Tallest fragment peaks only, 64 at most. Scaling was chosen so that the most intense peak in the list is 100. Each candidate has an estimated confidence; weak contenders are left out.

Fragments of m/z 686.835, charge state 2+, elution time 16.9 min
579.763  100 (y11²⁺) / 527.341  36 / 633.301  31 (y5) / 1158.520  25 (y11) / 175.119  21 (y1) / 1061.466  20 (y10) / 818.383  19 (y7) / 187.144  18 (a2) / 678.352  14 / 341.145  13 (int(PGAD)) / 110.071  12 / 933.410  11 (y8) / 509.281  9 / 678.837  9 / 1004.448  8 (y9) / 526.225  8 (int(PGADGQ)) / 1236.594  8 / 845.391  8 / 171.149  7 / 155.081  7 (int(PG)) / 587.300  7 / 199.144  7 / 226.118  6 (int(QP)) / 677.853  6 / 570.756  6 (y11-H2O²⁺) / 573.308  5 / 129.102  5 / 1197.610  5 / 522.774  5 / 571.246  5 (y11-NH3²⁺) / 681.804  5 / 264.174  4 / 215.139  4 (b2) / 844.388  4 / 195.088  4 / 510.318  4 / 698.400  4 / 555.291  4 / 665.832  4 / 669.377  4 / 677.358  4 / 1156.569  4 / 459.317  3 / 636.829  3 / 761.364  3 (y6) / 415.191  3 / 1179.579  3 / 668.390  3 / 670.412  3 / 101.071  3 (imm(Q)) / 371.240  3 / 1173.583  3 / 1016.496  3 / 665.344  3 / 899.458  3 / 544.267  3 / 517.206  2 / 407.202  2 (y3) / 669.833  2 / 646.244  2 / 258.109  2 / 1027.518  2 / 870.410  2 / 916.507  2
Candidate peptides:
#1 TLPGADGQPETMR | good
Modifications: none | Monoisotopic mass: 1371.6453 Da | Share of listed intensity explained: 56% | Protein match: 2-succinyl-5-enolpyruvyl-6-hydroxy-3-cyclohexene-1-carboxylate synthase (menD, B2UPN5) | Taxon: Akkermansia muciniphila | Neutral mass: 1371.655 Da | Order not fixed by the main ion series: T1-L2, P9-E10, T11-M12

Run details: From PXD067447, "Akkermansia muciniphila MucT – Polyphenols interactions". Sample from Akkermansia muciniphila ATCC BAA-835. Recorded for this sample: strain: MucT (ATCC BAA-835); material: cells; medium: basal medium; treatment: vehicle control; time: 21 h. The peptides come from proteins digested with trypsin. Instrument and fragmentation method: Orbitrap Exploris 480, HCD.